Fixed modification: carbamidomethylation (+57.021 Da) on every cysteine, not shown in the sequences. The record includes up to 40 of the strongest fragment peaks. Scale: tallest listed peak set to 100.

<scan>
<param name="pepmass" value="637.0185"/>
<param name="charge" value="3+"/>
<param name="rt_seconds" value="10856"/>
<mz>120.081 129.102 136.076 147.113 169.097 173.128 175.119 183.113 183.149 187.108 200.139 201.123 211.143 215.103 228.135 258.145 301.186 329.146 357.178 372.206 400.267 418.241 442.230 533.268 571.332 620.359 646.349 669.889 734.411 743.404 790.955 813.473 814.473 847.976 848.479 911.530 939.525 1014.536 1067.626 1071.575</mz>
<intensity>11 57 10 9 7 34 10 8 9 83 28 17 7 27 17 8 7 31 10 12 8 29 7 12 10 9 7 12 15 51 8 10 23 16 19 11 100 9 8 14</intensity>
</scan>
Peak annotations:
- y1, 175.119
- y4, 418.241
- y5, 533.268
- y6, 646.349
- y7, 743.404
- y7^2, 372.206
- y9, 939.525
- y10, 1067.626
- y12^2, 620.359
- y13^2, 669.889
- y14^2, 734.411
- y15^2, 790.955
- y16^2, 847.976
- b2, 215.103
- b3, 329.146
- b4, 442.230
- a2, 187.108
- int(VT-28), 173.128
- int(VT-18), 183.113
- int(PL-28), 183.149
- int(AK), 200.139
- int(VT), 201.123
- int(PL), 211.143
- int(NL), 228.135
- int(TAK), 301.186
- int(NLE), 357.178
- y16^2 M+1, 848.479
Suggested sequence: DVNLEVTAKPVPLN(deam)SGVR, secure
PTMs: deamidation on N14
Elemental formula: C83H141N23O28
Theoretical neutral mass: 1908.0316 Da
Backbone bonds with an ion: 12 of 17
Taxon: Homo sapiens
Measured neutral mass: 1908.034 Da
Residues the ladder does not order: D1-V2, T7-A8, P10-V11, S15-V17

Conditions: Sample from Homo sapiens. Experimental condition: material: cell line; strain: PEO1. The digest was prepared with trypsin. Fragmentation: HCD.